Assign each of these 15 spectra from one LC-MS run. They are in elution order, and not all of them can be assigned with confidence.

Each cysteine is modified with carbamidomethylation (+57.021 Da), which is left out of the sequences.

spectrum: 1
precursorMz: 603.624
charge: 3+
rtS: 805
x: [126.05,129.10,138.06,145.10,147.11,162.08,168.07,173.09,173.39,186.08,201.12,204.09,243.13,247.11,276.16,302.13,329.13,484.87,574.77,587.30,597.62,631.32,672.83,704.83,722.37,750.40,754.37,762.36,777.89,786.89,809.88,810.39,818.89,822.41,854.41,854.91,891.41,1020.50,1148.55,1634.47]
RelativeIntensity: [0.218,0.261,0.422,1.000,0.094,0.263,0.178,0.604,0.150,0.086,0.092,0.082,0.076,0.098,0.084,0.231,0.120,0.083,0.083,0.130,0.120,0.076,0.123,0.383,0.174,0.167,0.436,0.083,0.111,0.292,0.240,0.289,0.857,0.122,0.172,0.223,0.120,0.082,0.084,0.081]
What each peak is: none made
Sequence: unassigned

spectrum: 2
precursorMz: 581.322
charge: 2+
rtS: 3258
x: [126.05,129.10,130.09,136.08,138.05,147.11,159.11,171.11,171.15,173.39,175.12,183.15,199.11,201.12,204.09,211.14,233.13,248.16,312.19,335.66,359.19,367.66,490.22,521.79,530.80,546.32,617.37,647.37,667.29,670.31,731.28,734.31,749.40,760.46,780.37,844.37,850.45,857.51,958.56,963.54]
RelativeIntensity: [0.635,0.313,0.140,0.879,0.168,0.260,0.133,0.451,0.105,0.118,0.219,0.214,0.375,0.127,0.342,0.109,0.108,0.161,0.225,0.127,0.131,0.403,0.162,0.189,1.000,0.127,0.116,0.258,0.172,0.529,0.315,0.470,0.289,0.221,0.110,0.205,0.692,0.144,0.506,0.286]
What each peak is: 147.11 [y1 +K], 248.16 [y2 +T], 749.40 [y5 +AN(+203.08)I], 850.45 [y6 +T], 963.54 [y7 +L], 530.80 [y8++ +P], 199.11 [b2 +TP], 312.19 [b3 +L], 129.10 [y1-H2O], 130.09 [y1-NH3], 521.79 [y8-H2O++], 171.11 [a2]
Sequence: TPLTAN(+203.08)ITK (70%); TPLT(+203.08)ANITK (15%)

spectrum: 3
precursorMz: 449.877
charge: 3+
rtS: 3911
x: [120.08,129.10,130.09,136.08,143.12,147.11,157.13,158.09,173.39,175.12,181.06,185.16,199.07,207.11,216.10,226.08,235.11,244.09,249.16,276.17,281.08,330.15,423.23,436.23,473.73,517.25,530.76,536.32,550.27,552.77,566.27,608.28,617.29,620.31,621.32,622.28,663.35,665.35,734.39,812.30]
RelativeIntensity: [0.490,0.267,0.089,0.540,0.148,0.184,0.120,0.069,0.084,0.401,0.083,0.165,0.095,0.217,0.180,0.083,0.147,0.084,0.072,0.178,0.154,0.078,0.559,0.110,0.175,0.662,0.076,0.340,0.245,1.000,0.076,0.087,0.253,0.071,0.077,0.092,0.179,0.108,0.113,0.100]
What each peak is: 175.12 [y1 +R], 276.17 [y2 +T], 423.23 [y3 +F], 536.32 [y4 +L], 473.73 [y8++], 517.25 [y9++ +S], 552.77 [y10++ +A], 617.29 [y11++ +E], 244.09 [b2 +NE], 812.30 [b8], 158.09 [y1-NH3], 608.28 [y11-H2O++], 226.08 [b2-H2O], 216.10 [a2], 120.08 [imm(F)]
Sequence: NEASGTTELFTR, carrying a sodium ion in place of a proton (+21.982 Da) at an undetermined site (90%)

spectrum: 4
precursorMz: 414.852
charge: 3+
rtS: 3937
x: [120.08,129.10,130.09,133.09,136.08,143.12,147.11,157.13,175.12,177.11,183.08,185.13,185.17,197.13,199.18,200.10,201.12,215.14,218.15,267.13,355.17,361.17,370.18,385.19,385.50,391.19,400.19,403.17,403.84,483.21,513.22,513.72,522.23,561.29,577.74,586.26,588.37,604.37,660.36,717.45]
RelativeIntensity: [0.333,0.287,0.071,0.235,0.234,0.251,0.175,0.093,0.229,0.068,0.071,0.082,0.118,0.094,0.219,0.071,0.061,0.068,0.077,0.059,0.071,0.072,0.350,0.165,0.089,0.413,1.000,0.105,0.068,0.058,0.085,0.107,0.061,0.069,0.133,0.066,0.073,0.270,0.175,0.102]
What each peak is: 175.12 [y1 +R], 522.23 [y9++], 586.26 [y10++ +Q], 200.10 [b2 +AQ], 513.22 [y9-H2O++], 513.72 [y9-NH3++], 577.74 [y10-NH3++], 183.08 [b2-NH3], 120.08 [imm(F)]
Sequence: AQEDPAFASIR plus a calcium ion in place of two protons (+37.947 Da), site not determined (25%)

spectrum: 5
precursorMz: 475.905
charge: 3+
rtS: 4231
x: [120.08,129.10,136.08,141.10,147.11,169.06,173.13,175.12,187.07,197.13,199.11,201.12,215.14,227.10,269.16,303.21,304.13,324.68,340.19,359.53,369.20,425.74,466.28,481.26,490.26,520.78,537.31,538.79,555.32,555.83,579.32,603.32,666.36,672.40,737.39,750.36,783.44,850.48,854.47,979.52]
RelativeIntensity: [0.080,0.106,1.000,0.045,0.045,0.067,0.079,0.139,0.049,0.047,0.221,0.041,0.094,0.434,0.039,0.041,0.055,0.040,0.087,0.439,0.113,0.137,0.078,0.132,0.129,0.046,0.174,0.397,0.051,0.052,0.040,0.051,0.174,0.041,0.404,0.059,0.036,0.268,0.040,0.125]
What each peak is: none made
Sequence: no peptide assigned

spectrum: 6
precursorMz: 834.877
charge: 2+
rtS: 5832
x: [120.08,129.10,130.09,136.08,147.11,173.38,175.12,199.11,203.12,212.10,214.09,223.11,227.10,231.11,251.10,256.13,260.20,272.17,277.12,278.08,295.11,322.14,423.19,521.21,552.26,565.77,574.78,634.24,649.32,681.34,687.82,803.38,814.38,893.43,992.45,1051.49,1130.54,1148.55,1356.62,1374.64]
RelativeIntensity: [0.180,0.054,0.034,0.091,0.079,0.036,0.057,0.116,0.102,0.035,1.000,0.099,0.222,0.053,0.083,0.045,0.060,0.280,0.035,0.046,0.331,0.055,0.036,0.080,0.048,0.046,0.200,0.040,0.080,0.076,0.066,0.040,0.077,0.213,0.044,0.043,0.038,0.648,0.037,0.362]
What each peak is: 147.11 [y1 +K], 260.20 [y2 +L], 681.34 [y5 +YEE], 893.43 [y7 +PD], 1051.49 [y9 +GT], 1148.55 [y10 +P], 574.78 [y10++], 1374.64 [y12 +PE], 687.82 [y12++], 295.11 [b2 +FM(+15.99)], 521.21 [b4 +PE], 129.10 [y1-H2O], 130.09 [y1-NH3], 1130.54 [y10-H2O], 565.77 [y10-H2O++], 1356.62 [y12-H2O], 231.11 [b2-CH4SO], 199.11 [internal-TP], 227.10 [internal-PE], 256.13 [internal-PGT], 634.24 [internal-PDYEE], 120.08 [imm(F)], 136.08 [imm(Y)]
Sequence: FM(+15.99)PEPGTPDYEELK (99%)

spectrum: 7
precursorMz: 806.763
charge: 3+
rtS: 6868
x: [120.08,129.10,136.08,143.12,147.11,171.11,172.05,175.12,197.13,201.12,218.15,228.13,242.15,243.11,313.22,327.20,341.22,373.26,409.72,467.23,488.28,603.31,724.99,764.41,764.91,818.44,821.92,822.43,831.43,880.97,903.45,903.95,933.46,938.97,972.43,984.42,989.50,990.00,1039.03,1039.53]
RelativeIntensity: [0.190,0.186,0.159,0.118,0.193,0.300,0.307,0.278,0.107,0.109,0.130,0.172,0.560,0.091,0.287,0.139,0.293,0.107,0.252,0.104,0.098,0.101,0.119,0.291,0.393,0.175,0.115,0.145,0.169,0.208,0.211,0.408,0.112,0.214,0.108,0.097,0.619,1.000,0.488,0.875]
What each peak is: 147.11 [y1 +K], 218.15 [y2 +A], 764.41 [y15++], 821.92 [y16++ +D], 903.45 [y17++ +Y], 938.97 [y18++ +A], 989.50 [y19++ +T], 1039.03 [y20++ +V], 171.11 [b2 +LG], 242.15 [b3 +A], 341.22 [b4 +V], 764.91 [b15++], 129.10 [y1-H2O], 201.12 [y2-NH3], 143.12 [a2], 313.22 [a4], 228.13 [internal-GAV], 327.20 [internal-GAVV], 136.08 [imm(Y)], 822.43 [y16++ 13C], 903.95 [y17++ 13C], 990.00 [y19++ 13C], 1039.53 [y20++ 13C]
Sequence: LGAVVTAYDVRPASQGEVESLGAK as its M+1 isotope (90%)

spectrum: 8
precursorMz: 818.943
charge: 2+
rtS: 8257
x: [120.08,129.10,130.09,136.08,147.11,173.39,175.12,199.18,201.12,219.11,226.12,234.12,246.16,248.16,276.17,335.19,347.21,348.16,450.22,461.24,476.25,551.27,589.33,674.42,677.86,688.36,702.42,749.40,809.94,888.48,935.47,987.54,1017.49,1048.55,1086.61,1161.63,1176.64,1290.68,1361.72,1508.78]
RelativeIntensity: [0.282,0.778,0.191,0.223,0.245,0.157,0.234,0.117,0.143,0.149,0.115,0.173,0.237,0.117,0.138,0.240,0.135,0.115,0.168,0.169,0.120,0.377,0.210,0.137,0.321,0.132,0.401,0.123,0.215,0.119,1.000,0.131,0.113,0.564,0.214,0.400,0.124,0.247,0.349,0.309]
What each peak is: 147.11 [y1 +K], 248.16 [y2 +T], 335.19 [y3 +S], 450.22 [y4 +D], 551.27 [y5 +T], 749.40 [y7 +VV], 935.47 [y9 +GE], 1048.55 [y10 +L], 1161.63 [y11 +L], 1290.68 [y12 +E], 1361.72 [y13 +A], 1508.78 [y14 +F], 276.17 [b2 +KF], 347.21 [b3 +A], 476.25 [b4 +E], 589.33 [b5 +L], 702.42 [b6 +L], 888.48 [b8 +GE], 987.54 [b9 +V], 1086.61 [b10 +V], 129.10 [y1-H2O], 130.09 [y1-NH3], 674.42 [a6], 809.94 [p-H2O++], 201.12 [internal-VT], 219.11 [internal-FA], 348.16 [internal-FAE], 461.24 [internal-FAEL], 120.08 [imm(F)]
Sequence: KFAELLGEVVTDSTK (99%)

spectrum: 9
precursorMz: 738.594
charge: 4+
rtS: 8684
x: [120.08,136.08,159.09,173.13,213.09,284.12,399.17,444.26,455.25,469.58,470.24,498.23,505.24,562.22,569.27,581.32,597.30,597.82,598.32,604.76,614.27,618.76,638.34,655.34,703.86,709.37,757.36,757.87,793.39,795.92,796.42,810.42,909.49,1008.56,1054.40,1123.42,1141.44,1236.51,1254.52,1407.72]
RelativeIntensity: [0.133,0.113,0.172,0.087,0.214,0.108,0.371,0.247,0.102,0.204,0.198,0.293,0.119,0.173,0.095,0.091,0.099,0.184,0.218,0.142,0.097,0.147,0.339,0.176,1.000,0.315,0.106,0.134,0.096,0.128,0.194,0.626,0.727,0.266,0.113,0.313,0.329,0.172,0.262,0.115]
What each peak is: 757.36 [y13++], 505.24 [y13+++], 1054.40 [b10], 1141.44 [b11 +S], 1254.52 [b12 +L], 1123.42 [b11-H2O], 562.22 [b11-H2O++], 1236.51 [b12-H2O], 618.76 [b12-H2O++], 284.12 [internal-APD], 120.08 [imm(F)], 136.08 [imm(Y)], 159.09 [imm(W)], 757.87 [y13++ 13C]
Sequence: SGSFYHTCGGSLIAPDW(+15.99)VVTAGHCISR (25%); SGSFYHTCGGSLIAP(+15.99)DWVVTAGHCISR (5%); SGSFYHTCGGSLIAPDWVVTAGH(+15.99)CISR (5%)

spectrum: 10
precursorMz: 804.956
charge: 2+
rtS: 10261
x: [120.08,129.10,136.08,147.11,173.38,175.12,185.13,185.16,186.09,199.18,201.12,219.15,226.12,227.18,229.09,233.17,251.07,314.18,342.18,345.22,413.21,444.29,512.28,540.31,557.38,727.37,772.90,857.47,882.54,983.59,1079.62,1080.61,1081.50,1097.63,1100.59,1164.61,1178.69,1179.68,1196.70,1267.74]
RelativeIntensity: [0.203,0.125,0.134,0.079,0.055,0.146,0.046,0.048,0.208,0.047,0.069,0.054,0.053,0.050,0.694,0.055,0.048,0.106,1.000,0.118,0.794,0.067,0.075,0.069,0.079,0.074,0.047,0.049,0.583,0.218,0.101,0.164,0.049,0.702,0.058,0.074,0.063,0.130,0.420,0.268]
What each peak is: 175.12 [y1 +R], 345.22 [y3 +GI], 444.29 [y4 +V], 557.38 [y5 +I], 882.54 [y8 +PVE], 983.59 [y9 +T], 1097.63 [y10 +N], 1196.70 [y11 +V], 1267.74 [y12 +A], 229.09 [b2 +(+43.01)-GQ], 342.18 [b3 +L], 413.21 [b4 +A], 512.28 [b5 +V], 727.37 [b7 +NT], 1079.62 [y10-H2O], 1080.61 [y10-NH3], 540.31 [y10-H2O++], 1178.69 [y11-H2O], 1179.68 [y11-NH3], 314.18 [a3], 185.13 [internal-LA]
Sequence: (+43.01)-GQLAVNTPVEIVGIR (90%)

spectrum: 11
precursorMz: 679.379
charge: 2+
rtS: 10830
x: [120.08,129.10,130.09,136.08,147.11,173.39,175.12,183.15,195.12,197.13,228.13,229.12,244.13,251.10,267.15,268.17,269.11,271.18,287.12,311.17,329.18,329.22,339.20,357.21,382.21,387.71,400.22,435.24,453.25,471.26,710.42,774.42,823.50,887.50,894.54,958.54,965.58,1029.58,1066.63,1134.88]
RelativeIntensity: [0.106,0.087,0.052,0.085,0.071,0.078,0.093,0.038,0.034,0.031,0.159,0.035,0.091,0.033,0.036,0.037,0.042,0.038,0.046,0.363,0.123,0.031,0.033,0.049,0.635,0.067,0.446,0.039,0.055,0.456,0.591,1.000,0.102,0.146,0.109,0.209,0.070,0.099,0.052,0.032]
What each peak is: 175.12 [y1 +R], 435.24 [y3 +M(+15.99)I], 774.42 [y6 +PLE], 387.71 [y6++], 887.50 [y7 +I], 958.54 [y8 +A], 1029.58 [y9 +A], 228.13 [b2 +(+43.01)-AL], 329.18 [b3 +T], 400.22 [b4 +A], 471.26 [b5 +A], 271.18 [y2-NH3], 710.42 [y6-CH4SO], 823.50 [y7-CH4SO], 894.54 [y8-CH4SO], 965.58 [y9-CH4SO], 1066.63 [y10-CH4SO], 311.17 [b3-H2O], 382.21 [b4-H2O], 453.25 [b5-H2O], 244.13 [internal-TAA], 357.21 [internal-LTAA]
Sequence: (+43.01)-ALTAAIPLEM(+15.99)IR (90%)

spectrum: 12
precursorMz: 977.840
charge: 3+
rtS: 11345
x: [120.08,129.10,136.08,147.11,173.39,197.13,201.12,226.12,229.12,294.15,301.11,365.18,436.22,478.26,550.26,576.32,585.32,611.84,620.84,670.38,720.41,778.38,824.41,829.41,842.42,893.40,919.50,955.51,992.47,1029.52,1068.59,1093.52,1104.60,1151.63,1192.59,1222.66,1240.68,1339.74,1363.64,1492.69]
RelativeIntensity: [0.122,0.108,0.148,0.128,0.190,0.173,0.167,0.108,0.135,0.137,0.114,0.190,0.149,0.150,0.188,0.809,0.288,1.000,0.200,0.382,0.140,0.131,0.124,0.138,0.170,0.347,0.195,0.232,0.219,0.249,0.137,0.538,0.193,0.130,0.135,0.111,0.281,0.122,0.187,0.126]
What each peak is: 147.11 [y1 +K], 294.15 [y2 +M(+15.99)], 365.18 [y3 +A], 436.22 [y4 +A], 550.26 [y5 +N], 778.38 [y7 +EV], 893.40 [y8 +D], 992.47 [y9 +V], 1093.52 [y10 +T], 1192.59 [y11 +V], 1363.64 [y13 +GN], 1492.69 [y14 +E], 197.13 [b2 +VP], 842.42 [b9], 955.51 [b10 +I], 1068.59 [b11 +L], 1240.68 [b13 +TA], 1339.74 [b14 +V], 129.10 [y1-H2O], 829.41 [y8-CH4SO], 1029.52 [y10-CH4SO], 478.26 [b5-H2O], 824.41 [b9-H2O], 1151.63 [b12-H2O], 1222.66 [b13-H2O], 201.12 [internal-VT], 229.12 [internal-VE], 301.11 [internal-EGN]
Sequence: VPTPTGSTTILTAVVEGNVTVDEVNAAM(+15.99)K as its M+1 isotope (95%)

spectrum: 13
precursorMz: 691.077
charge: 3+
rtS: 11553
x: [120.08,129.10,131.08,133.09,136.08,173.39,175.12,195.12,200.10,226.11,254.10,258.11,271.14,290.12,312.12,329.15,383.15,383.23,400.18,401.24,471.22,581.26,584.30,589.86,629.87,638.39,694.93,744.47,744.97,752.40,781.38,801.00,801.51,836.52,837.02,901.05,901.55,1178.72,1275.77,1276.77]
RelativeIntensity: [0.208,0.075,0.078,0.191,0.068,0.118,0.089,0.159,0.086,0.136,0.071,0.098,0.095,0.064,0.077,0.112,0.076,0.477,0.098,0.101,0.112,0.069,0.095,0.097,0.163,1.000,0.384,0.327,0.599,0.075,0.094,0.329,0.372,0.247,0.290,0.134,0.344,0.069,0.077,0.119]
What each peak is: 175.12 [y1 +R], 1178.72 [y10], 589.86 [y10++], 1275.77 [y11 +P], 638.39 [y11++], 694.93 [y12++ +L], 744.47 [y13++ +V], 801.00 [y14++ +I], 836.52 [y15++ +A], 901.05 [y16++ +E], 271.14 [b3 +AAQ], 400.18 [b4 +E], 471.22 [b5 +A], 584.30 [b6 +I], 629.87 [y11-NH3++], 383.15 [b4-NH3], 200.10 [internal-AQ], 258.11 [internal-QE], 329.15 [internal-AQE], 801.51 [y14++ 13C], 837.02 [y15++ 13C], 1276.77 [y11 13C]
Sequence: AAQEAIVLPPWVALAIRPR (80%); AAQEAIVIPPWVALAIRPR (10%)

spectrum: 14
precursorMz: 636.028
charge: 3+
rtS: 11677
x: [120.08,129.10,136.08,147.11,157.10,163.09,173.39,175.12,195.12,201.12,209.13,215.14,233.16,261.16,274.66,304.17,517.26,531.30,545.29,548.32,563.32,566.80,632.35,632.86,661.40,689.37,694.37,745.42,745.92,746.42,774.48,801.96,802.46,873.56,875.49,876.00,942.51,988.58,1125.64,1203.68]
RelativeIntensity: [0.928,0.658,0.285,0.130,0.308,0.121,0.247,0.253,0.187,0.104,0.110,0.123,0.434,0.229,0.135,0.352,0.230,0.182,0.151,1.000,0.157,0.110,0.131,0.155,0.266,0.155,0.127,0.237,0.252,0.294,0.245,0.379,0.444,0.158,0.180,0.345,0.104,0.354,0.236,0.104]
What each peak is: 175.12 [y1 +R], 548.32 [y4 +PYL], 274.66 [y4++], 661.40 [y5 +I], 774.48 [y6 +L], 873.56 [y7 +V], 988.58 [y8 +D], 1125.64 [y9 +H], 563.32 [y9++], 745.42 [y12++ +LNH], 801.96 [y13++ +I], 875.49 [y14++ +F], 157.10 [b1 +(+43.01)-L], 304.17 [b2 +F], 517.26 [b8++], 566.80 [b9++ +V], 531.30 [y4-NH3], 129.10 [a1], 233.16 [internal-FI-CO], 261.16 [internal-FI], 120.08 [imm(F)], 136.08 [imm(Y)], 745.92 [y12++ 13C], 746.42 [y12++ 13C2], 802.46 [y13++ 13C], 876.00 [y14++ 13C]
Sequence: (+43.01)-LFILNHHDVLIPYLR (45%); (+43.01)-LFILNHHDVIIPYLR (45%)

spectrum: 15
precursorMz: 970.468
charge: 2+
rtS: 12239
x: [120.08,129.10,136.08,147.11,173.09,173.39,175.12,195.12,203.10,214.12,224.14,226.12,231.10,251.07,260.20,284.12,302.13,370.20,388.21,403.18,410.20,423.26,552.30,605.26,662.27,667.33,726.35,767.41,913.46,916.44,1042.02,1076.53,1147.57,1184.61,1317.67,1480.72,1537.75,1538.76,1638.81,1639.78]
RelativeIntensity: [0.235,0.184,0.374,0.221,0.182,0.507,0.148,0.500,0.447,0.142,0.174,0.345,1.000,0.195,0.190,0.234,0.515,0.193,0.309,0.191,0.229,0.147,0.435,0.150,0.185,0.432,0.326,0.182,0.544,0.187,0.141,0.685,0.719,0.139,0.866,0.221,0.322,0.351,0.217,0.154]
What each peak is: 147.11 [y1 +K], 260.20 [y2 +L], 1147.57 [y9], 1317.67 [y11 +GL], 1480.72 [y12 +Y], 1537.75 [y13 +G], 1638.81 [y14 +T], 231.10 [b2 +TE], 302.13 [b3 +A], 403.18 [b4 +T], 129.10 [y1-H2O], 284.12 [b3-H2O], 605.26 [b6-H2O], 662.27 [b7-H2O], 203.10 [a2], 173.09 [internal-AT], 136.08 [imm(Y)], 1538.76 [y13 13C]
Sequence: TEATGYGLLYLTDEMLK with a sodium ion in place of a proton (+21.982 Da) (unlocalised) (90%)

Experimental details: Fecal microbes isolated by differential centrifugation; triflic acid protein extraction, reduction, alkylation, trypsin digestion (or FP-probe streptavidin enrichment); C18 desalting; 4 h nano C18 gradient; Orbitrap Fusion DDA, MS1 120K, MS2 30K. The sample: organism: human gut microbiota; material: fecal microbes (stool). The peptides result from digestion with trypsin. The fragmentation method was HCD, and the measurements were made on Orbitrap Fusion.